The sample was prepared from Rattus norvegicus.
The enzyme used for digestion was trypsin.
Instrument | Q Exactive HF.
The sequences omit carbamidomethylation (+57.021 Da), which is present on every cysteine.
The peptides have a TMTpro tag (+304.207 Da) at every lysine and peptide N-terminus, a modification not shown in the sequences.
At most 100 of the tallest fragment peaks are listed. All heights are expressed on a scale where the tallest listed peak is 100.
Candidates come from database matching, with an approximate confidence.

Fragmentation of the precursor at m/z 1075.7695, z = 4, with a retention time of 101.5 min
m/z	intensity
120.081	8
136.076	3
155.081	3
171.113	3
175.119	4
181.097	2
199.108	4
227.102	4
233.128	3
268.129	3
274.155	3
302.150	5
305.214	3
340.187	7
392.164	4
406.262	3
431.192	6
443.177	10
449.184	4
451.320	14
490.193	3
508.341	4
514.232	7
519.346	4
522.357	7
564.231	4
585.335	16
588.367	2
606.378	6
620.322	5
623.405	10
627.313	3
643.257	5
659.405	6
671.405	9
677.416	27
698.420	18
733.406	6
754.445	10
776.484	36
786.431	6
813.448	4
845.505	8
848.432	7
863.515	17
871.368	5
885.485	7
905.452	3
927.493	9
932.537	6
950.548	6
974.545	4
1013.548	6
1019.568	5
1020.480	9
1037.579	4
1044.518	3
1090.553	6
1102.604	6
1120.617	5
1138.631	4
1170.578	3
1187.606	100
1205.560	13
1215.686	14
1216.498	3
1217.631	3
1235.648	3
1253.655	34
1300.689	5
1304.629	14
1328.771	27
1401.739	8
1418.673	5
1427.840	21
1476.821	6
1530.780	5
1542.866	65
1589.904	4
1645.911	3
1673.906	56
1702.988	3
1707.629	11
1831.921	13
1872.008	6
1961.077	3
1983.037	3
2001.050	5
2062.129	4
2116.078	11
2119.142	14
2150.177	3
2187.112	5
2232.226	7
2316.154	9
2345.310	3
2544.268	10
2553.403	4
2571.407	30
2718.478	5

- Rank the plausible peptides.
  TLSAVSSSTDPTSYDGFGPFM(+15.99)PGFETIPYNDLPALER (0.99)

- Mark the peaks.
  175.12 [y1] | 585.34 [y5] | 698.42 [y6] | 813.45 [y7] | 927.49 [y8] | 1090.55 [y9] | 1187.61 [y10] | 1300.69 [y11] | 1401.74 [y12] | 1530.78 [y13] | 1831.92 [y16] | 406.26 [b1] | 519.35 [b2] | 606.38 [b3] | 677.42 [b4] | 776.48 [b5] | 863.52 [b6] | 950.55 [b7] | 1037.58 [b8] | 1138.63 [b9] | 1253.66 [b10] | 1170.58 [y10-NH3] | 588.37 [b3-H2O] | 659.41 [b4-H2O] | 845.51 [b6-H2O] | 932.54 [b7-H2O] | 1019.57 [b8-H2O] | 1120.62 [b9-H2O] | 1235.65 [b10-H2O] | 155.08 [int(GP)] | 171.11 [int(AV)] | 181.10 [int(PT-H2O)] | 199.11 [int(PT)] | 302.15 [int(FGP)] | 392.16 [int(PFM(+15.99))] | 431.19 [int(PGFE)] | 449.18 [int(GPFM(+15.99))] | 490.19 [int(PYND)] | 564.23 [int(PTSYD)] | 120.08 [imm. F] | 136.08 [imm. Y] | 305.21 [whole tag]

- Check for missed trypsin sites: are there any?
  It has none.

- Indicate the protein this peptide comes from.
  Ornithine aminotransferase, mitochondrial (Oat, P04182), residues 181 to 217.

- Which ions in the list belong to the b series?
  b1, b2, b3, b4, b5, b6, b7, b8, b9 and b10.